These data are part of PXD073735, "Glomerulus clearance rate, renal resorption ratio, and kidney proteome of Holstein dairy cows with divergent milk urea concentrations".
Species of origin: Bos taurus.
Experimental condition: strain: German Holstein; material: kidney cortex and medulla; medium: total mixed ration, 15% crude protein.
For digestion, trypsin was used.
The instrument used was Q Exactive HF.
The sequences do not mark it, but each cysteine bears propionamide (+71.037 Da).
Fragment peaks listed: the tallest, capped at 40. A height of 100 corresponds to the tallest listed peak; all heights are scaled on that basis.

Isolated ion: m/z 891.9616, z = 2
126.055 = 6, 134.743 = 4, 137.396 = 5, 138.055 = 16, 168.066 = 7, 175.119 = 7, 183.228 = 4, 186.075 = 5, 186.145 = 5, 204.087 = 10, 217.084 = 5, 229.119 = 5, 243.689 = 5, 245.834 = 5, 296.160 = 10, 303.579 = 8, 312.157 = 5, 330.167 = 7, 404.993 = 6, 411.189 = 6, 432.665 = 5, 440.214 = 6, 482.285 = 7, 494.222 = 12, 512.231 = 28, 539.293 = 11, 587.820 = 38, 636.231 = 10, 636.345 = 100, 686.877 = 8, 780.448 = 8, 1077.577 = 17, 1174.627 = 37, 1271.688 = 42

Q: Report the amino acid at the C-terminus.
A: Arginine (R)

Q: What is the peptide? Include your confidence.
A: (-17.03)-QALDTPPPEAAQVLGHR [0.99]

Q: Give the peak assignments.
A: 175.119 is y1, 482.285 is y4, 780.448 is y7, 1077.577 is y10, 539.293 is y10(2+), 1174.627 is y11, 587.820 is y11(2+), 1271.688 is y12, 636.345 is y12(2+), 686.877 is y13(2+), 296.160 is b3, 411.189 is b4, 512.231 is b5, 494.222 is b5-H2O, 217.084 is internal-DT, 229.119 is internal-LD, 312.157 is internal-LDT-H2O, 330.167 is internal-LDT

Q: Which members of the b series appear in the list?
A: b3, b4 and b5.

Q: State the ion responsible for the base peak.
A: The ion y12(2+) accounts for m/z 636.345: the last 12 residues (PPPEAAQVLGHR), charge 2+.

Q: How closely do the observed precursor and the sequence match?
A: Theoretical m/z = 891.9603, thus error = +1.5 ppm.